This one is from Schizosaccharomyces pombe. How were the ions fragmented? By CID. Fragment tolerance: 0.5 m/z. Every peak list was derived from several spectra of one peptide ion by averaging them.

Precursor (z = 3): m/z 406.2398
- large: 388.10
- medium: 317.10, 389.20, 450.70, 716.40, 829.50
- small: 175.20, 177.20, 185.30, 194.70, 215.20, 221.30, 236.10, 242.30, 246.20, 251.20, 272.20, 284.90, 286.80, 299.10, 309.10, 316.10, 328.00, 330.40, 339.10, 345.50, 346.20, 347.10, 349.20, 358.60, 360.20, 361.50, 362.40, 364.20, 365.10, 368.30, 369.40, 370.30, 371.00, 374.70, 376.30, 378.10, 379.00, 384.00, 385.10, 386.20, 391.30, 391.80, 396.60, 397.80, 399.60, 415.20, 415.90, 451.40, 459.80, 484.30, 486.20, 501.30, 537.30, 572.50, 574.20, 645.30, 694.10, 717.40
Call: FALEIAALAAAR
How sure: near certain, 99%
Runners-up: n/a
Modified residues: none | Chemical formula: C56H93N15O15 | Calculated mass: 1215.6976 Da | Bond coverage: 6 of 11 | Source protein: General negative regulator of transcription subunit 1 (not1, P87112) | Protein positions: 538-549 | Order not shown by the fragments: F1-A6
Labelled peaks: {"388.10": "y4", "450.70": "b9^2", "317.10": "y3", "716.40": "b7", "389.20": "y4 M+1", "829.50": "b8", "251.20": "y5^2", "645.30": "b6", "501.30": "y5", "486.20": "b10^2", "246.20": "y2", "415.20": "b8^2", "717.40": "b7 M+1", "286.80": "y6^2", "484.30": "y5-NH3", "175.20": "y1"}